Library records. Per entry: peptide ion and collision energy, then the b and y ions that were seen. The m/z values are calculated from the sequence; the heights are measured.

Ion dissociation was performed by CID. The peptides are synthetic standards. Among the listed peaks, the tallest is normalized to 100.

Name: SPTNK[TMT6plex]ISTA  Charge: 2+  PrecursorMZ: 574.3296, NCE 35
185.092	1	b2
191.103	7	y2
278.135	8	y3
286.140	2	b3
374.742	1	y5++
379.224	32	b5++
391.219	8	y4
400.183	5	b4
431.763	3	y6++
435.766	71	b6++
479.282	43	b7++
482.287	9	y7++
529.806	100	b8++
530.814	57	y8++
748.477	9	y5
757.441	35	b5
862.520	13	y6
870.525	42	b6
957.557	12	b7
963.567	7	y7

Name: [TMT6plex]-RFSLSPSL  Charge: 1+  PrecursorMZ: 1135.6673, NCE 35
386.271	19	b1
516.303	28	y5
533.340	10	b2
603.335	72	y6
620.372	14	b3
733.456	31	b4
750.403	6	y7
820.488	43	b5
917.541	18	b6
1004.573	100	b7

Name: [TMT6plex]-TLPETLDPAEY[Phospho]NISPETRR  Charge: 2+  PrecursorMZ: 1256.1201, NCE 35
444.302	5	b2
658.363	3	y5
670.397	5	b4
745.395	1	y6
771.445	2	b5
884.529	4	b6
985.946	3	y16++
999.556	100	b7
1034.473	3	y17++
1091.014	2	y18++
1167.646	2	b9
1169.064	2	b18++
1215.552	9	y9
1296.688	3	b10
1415.631	24	y11
1512.684	65	y12
1627.711	2	y13
1766.845	1	b13
1841.843	1	y15
1970.885	1	y16

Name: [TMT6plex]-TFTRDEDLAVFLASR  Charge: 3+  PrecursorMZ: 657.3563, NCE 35
331.218	1	b1
333.188	2	y3
368.221	5	b4++
425.735	15	b5++
446.272	5	y4
478.286	3	b2
490.256	14	b6++
547.769	100	b7++
579.334	3	b3
593.341	18	y5
604.311	9	b8++
639.830	17	b9++
689.364	22	b10++
692.409	12	y6
696.367	1	y12++
746.891	1	y13++
763.446	46	y7
819.440	15	b12++
820.426	8	y14++
854.959	12	b13++
876.530	57	y8
898.475	6	b14++
991.557	8	y9
1120.600	4	y10
1235.627	2	y11
1278.653	1	b9
1377.721	1	b10

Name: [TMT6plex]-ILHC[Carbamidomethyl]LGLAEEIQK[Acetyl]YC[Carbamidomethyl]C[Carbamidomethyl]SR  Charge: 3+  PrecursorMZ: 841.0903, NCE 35
262.151	2	y2
297.202	4	b3++
343.254	61	b1
373.141	3	y5++
377.218	9	b4++
422.182	14	y3
433.760	2	b5++
456.338	4	b2
458.194	24	y6++
462.270	14	b6++
518.812	2	b7++
522.224	15	y7++
554.331	8	b8++
582.212	37	y4
593.397	16	b3
618.852	23	b9++
643.287	8	y9++
683.374	93	b10++
739.916	100	b11++
743.327	5	y11++
745.276	81	y5
753.428	2	b4
799.869	11	y12++
803.945	50	b12++
828.379	10	y13++
866.512	22	b5
888.998	83	b13++
915.381	27	y6
923.533	7	b6
964.937	5	y15++
970.529	59	b14++
1036.617	7	b7
1043.440	47	y7
1050.545	16	b15++
1107.655	19	b8
1130.560	16	b16++
1156.524	15	y8
1174.076	26	b17++
1236.697	10	b9
1414.609	2	y10
1485.646	12	y11
1606.882	3	b12

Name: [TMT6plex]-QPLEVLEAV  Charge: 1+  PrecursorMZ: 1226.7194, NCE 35
358.229	9	b1
568.366	7	b3
697.408	35	b4
796.477	53	b5
869.498	15	y8
909.561	42	b6
1038.603	93	b7
1109.640	100	b8

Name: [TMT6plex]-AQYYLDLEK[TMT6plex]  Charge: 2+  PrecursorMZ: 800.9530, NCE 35
301.207	10	b1
376.276	29	y1
429.266	19	b2
505.318	11	y2
592.329	16	b3
618.402	100	y3
733.429	21	y4
755.393	21	b4
846.513	16	y5
868.477	18	b5
983.504	95	b6
1009.577	21	y6
1096.588	9	b7
1172.640	17	y7
1225.630	24	b8
1300.699	12	y8